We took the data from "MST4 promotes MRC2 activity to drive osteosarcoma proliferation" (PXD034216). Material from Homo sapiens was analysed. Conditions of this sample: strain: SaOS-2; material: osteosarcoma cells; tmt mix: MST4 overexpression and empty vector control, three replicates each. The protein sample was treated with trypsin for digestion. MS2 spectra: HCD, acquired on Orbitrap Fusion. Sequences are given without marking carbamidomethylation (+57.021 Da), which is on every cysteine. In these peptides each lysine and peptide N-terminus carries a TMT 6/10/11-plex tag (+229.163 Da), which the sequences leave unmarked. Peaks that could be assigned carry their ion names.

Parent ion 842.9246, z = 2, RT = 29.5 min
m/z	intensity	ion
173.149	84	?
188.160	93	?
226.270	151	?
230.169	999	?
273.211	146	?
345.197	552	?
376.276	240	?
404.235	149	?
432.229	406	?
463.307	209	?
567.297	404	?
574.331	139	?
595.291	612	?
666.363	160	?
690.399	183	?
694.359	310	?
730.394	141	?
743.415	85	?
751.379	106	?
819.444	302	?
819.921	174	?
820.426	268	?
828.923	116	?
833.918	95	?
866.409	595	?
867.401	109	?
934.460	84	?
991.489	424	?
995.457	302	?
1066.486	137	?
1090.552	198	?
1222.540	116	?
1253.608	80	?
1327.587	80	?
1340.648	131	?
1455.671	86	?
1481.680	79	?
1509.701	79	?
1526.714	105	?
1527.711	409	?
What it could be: no peptide assigned